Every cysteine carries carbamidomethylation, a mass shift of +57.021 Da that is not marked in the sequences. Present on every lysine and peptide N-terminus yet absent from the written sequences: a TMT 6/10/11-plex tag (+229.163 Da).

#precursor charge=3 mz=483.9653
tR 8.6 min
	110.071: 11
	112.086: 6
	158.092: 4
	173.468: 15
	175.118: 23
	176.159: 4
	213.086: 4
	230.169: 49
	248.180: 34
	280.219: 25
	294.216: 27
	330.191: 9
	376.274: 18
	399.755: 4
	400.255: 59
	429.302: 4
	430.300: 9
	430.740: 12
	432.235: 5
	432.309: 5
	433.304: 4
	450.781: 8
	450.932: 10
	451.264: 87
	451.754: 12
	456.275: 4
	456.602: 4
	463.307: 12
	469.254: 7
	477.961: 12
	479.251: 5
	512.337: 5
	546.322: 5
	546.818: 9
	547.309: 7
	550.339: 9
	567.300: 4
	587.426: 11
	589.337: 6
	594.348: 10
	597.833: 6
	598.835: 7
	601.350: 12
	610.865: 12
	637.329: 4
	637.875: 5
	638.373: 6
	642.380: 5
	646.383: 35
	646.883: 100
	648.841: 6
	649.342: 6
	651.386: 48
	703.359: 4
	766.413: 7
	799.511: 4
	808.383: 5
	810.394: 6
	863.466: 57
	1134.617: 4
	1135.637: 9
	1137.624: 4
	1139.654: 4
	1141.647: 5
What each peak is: 230.169 = intact tag, 294.216 = b1++, 376.274 = y1, 400.255 = b3++, 432.235 = y6++, 450.781 = b4++, 463.307 = y2, 477.961 = precursor-H2O+++, 550.339 = y3, 587.426 = b1, 651.386 = y4, 766.413 = y5, 799.511 = b3, 863.466 = y6
First choice: KPDTSSK 99%
Precursor error: -4.6 ppm
Explained intensity: 35%
From protein: Transcription initiation factor TFIID subunit-like protein (CTHT_0068280, G0SH10)
Location: 460-466
Order not shown by the fragments: none

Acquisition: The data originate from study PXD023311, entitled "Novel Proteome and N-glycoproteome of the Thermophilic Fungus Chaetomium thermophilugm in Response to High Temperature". The material is from Thermochaetoides thermophila. Recorded for this sample: strain: CGMCC 3.17990; material: mycelium; medium: CCM medium; time: 3 days growth; temperature: 30, 50 and 55 °C mixed in one TMT set; fraction: 11. The protease here was trypsin. Instrument: Q Exactive Plus, HCD.